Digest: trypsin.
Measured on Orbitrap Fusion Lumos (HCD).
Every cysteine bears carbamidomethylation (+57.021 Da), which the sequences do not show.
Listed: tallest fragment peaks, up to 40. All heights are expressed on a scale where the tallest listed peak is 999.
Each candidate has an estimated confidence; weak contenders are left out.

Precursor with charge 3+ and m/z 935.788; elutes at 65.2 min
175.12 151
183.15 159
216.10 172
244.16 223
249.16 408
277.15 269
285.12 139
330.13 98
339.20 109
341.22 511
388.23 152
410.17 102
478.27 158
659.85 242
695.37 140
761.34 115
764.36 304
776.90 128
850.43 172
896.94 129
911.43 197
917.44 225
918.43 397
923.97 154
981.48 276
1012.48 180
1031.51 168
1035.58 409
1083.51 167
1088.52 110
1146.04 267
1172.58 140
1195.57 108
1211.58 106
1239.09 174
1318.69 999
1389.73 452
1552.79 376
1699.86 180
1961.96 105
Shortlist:
1. ISQSVDDVDFFYAPADFRETLLEK, probability 90%
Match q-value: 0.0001
Residues the ladder does not order: I1-Q3, D7-V8, P14-D16, F17-K24
Ion assignments: 1035.58 y8; 1318.69 y11; 659.85 y11²⁺; 1389.73 y12; 695.37 y12²⁺; 1552.79 y13; 776.90 y13²⁺; 1699.86 y14; 850.43 y14²⁺; 923.97 y15²⁺; 1961.96 y16; 981.48 y16²⁺; 1088.52 y18²⁺; 1146.04 y19²⁺; 1195.57 y20²⁺; 1239.09 y21²⁺; 216.10 int. SQ; 330.13 int. VDD; 410.17 int. DFF